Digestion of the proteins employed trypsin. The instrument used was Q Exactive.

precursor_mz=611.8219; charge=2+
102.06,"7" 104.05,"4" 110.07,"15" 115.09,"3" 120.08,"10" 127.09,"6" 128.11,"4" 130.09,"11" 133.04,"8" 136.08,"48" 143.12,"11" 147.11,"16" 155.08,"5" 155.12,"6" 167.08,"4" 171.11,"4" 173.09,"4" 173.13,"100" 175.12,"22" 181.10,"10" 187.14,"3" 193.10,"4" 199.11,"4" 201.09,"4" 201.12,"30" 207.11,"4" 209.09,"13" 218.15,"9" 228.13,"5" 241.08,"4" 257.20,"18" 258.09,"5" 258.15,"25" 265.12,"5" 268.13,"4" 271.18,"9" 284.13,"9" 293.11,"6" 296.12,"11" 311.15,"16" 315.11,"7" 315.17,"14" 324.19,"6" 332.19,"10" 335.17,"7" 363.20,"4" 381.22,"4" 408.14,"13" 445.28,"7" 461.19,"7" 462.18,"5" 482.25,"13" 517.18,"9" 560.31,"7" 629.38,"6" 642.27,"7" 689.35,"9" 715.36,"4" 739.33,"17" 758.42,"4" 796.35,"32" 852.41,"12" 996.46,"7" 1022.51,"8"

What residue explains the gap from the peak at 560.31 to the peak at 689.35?
gap=129.04; residue=glutamate (E); residue mass=129.04

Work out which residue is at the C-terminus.
Lysine, i.e. K.

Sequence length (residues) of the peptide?
A total of 11 residues.

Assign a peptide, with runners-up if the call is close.
SLGLYEDLNAK
Posterior probability: 99%
Could also be: -

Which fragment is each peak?
imm. E = 102.06 | y1-NH3 = 130.09 | imm. Y = 136.08 | internal LG-CO = 143.12 | y1 = 147.11 | internal LG = 171.11 | a2 = 173.13 | b2 = 201.12 | y2 = 218.15 | internal LN = 228.13 | b3 = 258.15 | internal YE-CO = 265.12 | internal YE = 293.11 | y3-NH3 = 315.17 | y3 = 332.19 | internal YED = 408.14 | y4 = 445.28 | y5 = 560.31 | y6 = 689.35 | y7 = 852.41 | y9 = 1022.51
Probable second peptide in the scan: EPSLGPC(cam)FGMK/2 at m/z 611.79, with y3 = 335.17 | y4 = 482.25 | y5 = 642.27 | y6 = 739.33 | y7 = 796.35 | y9 = 996.46